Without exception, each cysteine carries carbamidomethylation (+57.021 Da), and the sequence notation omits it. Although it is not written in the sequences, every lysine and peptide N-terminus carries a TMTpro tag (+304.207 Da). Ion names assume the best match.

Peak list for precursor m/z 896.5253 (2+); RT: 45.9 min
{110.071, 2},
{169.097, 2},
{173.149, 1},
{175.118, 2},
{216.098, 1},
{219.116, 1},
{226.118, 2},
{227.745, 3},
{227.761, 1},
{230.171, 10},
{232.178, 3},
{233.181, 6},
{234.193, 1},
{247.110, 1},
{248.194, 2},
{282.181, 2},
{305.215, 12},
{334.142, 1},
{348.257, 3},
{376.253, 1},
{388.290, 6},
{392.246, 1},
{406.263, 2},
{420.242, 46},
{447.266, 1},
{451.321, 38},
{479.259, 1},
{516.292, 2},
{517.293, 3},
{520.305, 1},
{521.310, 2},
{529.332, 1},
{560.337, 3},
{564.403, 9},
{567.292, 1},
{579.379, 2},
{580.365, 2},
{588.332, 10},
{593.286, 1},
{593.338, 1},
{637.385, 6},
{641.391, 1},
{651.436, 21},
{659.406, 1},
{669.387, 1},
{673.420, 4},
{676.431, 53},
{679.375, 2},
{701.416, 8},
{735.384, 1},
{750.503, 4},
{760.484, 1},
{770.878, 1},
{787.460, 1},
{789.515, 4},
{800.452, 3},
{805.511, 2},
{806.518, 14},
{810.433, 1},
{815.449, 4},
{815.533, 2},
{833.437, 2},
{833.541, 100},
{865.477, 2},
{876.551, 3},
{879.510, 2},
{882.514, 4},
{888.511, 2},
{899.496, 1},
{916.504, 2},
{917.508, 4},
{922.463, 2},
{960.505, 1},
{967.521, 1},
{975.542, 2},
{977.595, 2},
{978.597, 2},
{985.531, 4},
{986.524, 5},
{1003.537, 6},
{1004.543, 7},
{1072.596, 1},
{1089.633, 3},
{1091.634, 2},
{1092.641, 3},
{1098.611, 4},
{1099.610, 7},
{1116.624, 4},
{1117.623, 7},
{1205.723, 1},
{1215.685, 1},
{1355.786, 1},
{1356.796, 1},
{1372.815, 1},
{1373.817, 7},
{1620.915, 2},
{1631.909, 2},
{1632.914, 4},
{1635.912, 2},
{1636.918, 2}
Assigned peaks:
  451.321 y1 +K
  579.379 y2 +Q
  676.431 y3 +P
  789.515 y4 +L
  876.551 y5 +S
  977.595 y6 +T
  1091.634 y7 +N
  1372.815 y10 +PAL
  420.242 b1 +D
  517.293 b2 +P
  588.332 b3 +A
  701.416 b4 +L
  916.504 b6 +NT
  1003.537 b7 +S
  1116.624 b8 +L
  659.406 y3-NH3
  1355.786 y10-NH3
  985.531 b7-H2O
  1098.611 b8-H2O
  392.246 a1
  560.337 a3
  673.420 a4
  888.511 a6
  975.542 a7
  169.097 PA internal
  216.098 NT internal
  226.118 PQ internal
  282.181 PAL internal
  305.215 whole tag
  978.597 y6 M+1
  1004.543 b7 M+1
  1356.796 y10-NH3 M+1
Candidate peptides:
  DPALNTSLPQK: confident
Modified residues: only the fixed ones
Formula: C67[13C]14H136N16[15N]4O24
Theoretical neutral mass: 1791.0387 Da
Explained intensity: 44%
Backbone bonds with an ion: 10 of 10

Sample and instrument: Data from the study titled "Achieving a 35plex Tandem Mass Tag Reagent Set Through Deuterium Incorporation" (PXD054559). The sample was taken from Homo sapiens. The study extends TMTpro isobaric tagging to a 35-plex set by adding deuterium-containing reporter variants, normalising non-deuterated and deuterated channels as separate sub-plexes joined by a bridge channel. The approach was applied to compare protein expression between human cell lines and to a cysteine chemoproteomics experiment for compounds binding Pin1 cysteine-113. Experimental condition: material: cells. Digest: trypsin. Dissociation method: HCD.